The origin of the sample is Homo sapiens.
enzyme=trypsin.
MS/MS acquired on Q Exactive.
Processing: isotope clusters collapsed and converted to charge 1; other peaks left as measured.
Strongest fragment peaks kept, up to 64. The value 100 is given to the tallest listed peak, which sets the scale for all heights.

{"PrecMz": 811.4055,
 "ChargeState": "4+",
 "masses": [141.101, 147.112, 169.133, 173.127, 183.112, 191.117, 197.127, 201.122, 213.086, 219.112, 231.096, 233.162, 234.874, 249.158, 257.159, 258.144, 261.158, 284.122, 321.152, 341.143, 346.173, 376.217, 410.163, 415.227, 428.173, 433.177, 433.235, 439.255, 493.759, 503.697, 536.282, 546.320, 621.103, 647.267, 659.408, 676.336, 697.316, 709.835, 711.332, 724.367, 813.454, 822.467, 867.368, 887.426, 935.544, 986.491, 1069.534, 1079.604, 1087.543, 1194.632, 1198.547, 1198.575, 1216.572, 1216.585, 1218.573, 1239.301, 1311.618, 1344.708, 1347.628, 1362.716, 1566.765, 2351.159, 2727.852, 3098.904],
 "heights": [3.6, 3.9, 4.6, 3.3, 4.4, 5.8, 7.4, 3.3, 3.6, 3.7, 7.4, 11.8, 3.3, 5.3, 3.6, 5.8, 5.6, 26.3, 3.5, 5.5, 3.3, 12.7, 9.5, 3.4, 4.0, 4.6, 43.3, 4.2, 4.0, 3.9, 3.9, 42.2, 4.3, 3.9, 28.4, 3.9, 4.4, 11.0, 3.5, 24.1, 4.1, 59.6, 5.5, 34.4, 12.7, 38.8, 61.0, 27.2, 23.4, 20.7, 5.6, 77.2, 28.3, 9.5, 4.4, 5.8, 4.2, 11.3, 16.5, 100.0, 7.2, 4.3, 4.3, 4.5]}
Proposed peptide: PVIEGPMYVTEMAFLSDPADGSLYILGTQK, 99%
PTMs: none | Formula: C147H228N32O46S2 | Calculated mass: 3241.5927 Da | Precursor error: +0.1 ppm | Cleavages seen: 18 of 29 | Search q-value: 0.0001 | From protein: Serine/threonine-protein kinase/endoribonuclease IRE2 (ERN2, Q76MJ5) | Protein positions: 68-97 | Measured neutral mass: 3241.593 Da | Termini: one end was not made by the enzyme | Order not shown by the fragments: P1-V2, I3-E4, G5-M7, A13-D17, P18-A19, G21-S22, T28-Q29
Ions assigned: y1 (147.112), y3 (376.217), y4 (433.235), y5 (546.320), y6 (659.408), y7 (822.467), y8 (935.544), y10 (1079.604), y11 (1194.632), y13 (1362.716), b2 (197.127), b4 (439.255), b7 (724.367), b8 (887.426), b9 (986.491), b10 (1087.543), b11 (1216.585), b12 (1347.628), y2-H2O (257.159), y2-NH3 (258.144), y4-H2O (415.227), y13-H2O (1344.708), b10-H2O (1069.534), b11-H2O (1198.575), a2 (169.133), int(VT-CO) (173.127), int(VT-H2O) (183.112), int(AF-CO) (191.117), int(VT) (201.122), int(DP) (213.086), int(AF) (219.112), int(TE) (231.096), int(FL-CO) (233.162), int(FL) (261.158), int(EGP) (284.122), int(PADG) (341.143), int(PADGS) (428.173)